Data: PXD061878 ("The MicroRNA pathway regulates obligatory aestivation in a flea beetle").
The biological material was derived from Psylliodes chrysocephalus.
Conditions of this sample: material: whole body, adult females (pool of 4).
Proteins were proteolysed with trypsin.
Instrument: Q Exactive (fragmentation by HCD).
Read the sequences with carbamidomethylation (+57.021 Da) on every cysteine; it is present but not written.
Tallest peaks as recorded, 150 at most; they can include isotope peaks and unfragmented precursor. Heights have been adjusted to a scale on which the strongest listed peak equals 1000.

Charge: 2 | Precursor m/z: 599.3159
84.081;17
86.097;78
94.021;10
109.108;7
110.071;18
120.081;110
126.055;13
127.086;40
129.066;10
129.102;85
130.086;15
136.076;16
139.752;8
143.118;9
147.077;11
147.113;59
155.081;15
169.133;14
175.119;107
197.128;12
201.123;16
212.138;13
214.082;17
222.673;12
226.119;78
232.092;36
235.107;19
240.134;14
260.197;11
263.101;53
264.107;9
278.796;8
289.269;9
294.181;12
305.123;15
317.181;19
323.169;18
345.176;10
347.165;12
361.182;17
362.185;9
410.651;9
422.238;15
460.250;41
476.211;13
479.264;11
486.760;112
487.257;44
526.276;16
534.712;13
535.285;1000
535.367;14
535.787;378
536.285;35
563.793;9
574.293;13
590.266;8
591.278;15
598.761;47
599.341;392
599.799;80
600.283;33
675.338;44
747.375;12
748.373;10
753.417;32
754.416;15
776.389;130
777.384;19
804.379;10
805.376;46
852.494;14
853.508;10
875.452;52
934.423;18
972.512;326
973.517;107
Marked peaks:
y1 +R	175.119
y3 +GD	347.165
y4 +I	460.250
y5 +N	574.293
y6 +T	675.338
y7 +T	776.389
y8 +V	875.452
y9 +P	972.512
y9^2+	486.760
y10^2+ +P	535.285
y11^2+ +G	563.793
b2 +AG	129.066
b3 +P	226.119
b4 +P	323.169
b5 +V	422.238
y10-H2O^2+	526.276
int. GP-CO	127.086
int. GP	155.081
int. PV-CO	169.133
int. PV	197.128
int. VT	201.123
int. PPV	294.181
immonium L/I	86.097
y9^2+ isotope	487.257
y10^2+ isotope	535.787
y10^2+ 2nd isotope	536.285
y9 isotope	973.517
Top candidate: AGPPVTTNIGDR
Estimated probability: 99%
PTMs: none; Calculated monoisotopic mass: 1196.6149 Da; Explained intensity: 65%; Bond coverage: 10 of 11; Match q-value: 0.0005; Source protein: EamA domain-containing protein (PSYICH_LOCUS15324, A0A9P0D5E2); Position in protein: 240-251; Taxon: Psylliodes chrysocephalus